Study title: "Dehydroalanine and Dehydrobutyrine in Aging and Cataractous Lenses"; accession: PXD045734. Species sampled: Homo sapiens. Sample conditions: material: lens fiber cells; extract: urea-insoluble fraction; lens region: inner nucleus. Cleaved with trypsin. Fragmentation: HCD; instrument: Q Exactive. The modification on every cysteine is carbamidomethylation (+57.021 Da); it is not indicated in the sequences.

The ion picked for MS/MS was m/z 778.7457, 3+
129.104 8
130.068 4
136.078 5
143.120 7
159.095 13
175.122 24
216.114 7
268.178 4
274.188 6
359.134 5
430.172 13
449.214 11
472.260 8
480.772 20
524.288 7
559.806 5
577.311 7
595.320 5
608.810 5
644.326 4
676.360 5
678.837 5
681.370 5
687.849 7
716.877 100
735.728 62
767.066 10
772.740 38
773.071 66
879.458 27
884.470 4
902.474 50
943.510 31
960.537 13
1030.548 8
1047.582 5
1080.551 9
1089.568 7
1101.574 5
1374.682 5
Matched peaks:
175.122: y1
960.537: y8
480.772: y8^2+
524.288: y9^2+
559.806: y10^2+
595.320: y11^2+
716.877: y13^2+
879.458: y16^2+
943.510: y17^2+
681.370: y18^3+
735.728: y19^3+
449.214: b3
577.311: b4
902.474: b7
608.810: b10^2+
644.326: b11^2+
1374.682: b12
687.849: b12^2+
1080.551: b19^2+
676.360: y5-17
472.260: y8-17^2+
1030.548: y9-17
1101.574: y10-17
884.470: b7-18
678.837: b12-18^2+
772.740: prec-18^3+
773.071: prec-17^3+
359.134: int. DWG
430.172: int. DWGA
136.078: imm. Y
159.095: imm. W
Putative peptide: EYRKPIDWGAASPAVQSFRR 90%
Mods: none | Formula: C105H160N32O29 | Calculated mass: 2333.2029 Da | Precursor mass error: +5.3 ppm | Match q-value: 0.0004 | Observed mass: 2333.215 Da | Order not fixed by the main ion series: P5-D7, W8-G9, P13-R19